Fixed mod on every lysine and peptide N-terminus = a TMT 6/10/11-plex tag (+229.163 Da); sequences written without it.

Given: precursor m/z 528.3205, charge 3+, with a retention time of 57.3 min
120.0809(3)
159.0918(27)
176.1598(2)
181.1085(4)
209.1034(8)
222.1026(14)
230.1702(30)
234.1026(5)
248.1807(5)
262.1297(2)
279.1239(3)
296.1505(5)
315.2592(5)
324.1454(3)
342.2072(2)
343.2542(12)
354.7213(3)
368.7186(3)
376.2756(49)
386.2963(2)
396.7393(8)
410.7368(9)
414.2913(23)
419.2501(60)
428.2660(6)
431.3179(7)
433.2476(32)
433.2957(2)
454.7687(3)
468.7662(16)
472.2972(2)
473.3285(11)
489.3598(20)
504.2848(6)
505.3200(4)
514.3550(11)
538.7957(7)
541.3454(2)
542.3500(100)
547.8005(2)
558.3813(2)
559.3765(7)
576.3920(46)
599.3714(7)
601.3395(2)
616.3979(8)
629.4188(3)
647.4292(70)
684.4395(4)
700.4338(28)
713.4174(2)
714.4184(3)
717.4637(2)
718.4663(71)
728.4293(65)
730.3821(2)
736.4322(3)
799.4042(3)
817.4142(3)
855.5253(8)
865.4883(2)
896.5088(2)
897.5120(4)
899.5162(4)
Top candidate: LAQWHAASLK - 0.55 or LAQWHAASIK - 0.40
Neutral mass: 1581.940 Da
Assigned peaks for the leading candidate:
imm(W): 159.0918
internal-HA-CO: 181.1085
internal-HA: 209.1034
whole tag: 230.1702
internal-WH-CO: 296.1505
a1: 315.2592
internal-WH: 324.1454
b1: 343.2542
y1: 376.2756
a2: 386.2963
b2: 414.2913
y6^2: 428.2660
b5^2: 433.2476
b6^2: 468.7662
y2: 489.3598
b7^2: 504.2848
a3: 514.3550
b8-H2O^2: 538.7957
b3: 542.3500
b8^2: 547.8005
y3-H2O: 558.3813
y3: 576.3920
y4-H2O: 629.4188
y4: 647.4292
a4: 700.4338
y5: 718.4663
b4: 728.4293
y6: 855.5253
b5: 865.4883

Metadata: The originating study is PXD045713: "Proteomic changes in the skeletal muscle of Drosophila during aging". Sample origin: Drosophila melanogaster. Sample conditions: run type: fraction series; strain: w1118; material: thorax (skeletal muscle), male; mixed conditions: age 1 week and 8 weeks; fraction: 13. Protein cleavage by trypsin. MS instrument: Orbitrap Fusion | fragmentation: HCD.